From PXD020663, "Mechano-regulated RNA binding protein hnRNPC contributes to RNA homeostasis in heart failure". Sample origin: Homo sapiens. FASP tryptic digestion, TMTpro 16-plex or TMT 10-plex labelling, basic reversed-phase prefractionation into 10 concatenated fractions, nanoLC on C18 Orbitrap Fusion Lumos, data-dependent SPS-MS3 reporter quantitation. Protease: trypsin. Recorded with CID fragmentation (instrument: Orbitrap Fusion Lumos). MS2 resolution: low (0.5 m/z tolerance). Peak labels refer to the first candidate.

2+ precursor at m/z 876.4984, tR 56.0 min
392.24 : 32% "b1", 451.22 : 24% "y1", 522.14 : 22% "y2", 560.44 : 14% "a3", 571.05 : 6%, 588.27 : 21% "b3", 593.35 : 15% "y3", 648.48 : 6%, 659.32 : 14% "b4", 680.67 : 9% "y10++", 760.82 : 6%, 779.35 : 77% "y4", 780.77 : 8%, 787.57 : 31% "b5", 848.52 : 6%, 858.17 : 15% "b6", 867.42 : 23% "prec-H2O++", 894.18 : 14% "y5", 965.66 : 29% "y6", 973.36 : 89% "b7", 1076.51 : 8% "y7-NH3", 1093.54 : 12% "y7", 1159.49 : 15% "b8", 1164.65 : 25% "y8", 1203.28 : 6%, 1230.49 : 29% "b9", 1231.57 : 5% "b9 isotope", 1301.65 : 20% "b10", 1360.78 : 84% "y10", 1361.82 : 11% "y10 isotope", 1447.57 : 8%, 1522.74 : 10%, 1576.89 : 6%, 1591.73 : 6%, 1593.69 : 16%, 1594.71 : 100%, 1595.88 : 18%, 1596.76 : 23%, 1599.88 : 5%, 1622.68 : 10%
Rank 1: (tmtpro)-SPVAQADWAAK(tmtpro)
Assignment confidence: very strong, 99%
Mods: a TMTpro tag on the N-terminus and a TMTpro tag on K11; Elemental formula: C67[13C]14H128N16[15N]4O22; Monoisotopic mass: 1750.9863 Da; Precursor error: -2.3 ppm; Bonds covered: 9 of 10; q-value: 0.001; From protein: Myosin-11 (MYH11, P35749); Residues: 23-33; Species: Homo sapiens; Neutral mass: 1750.982 Da; Peptide ends: one end was not made by the enzyme; Order not fixed by the main ion series: P2-V3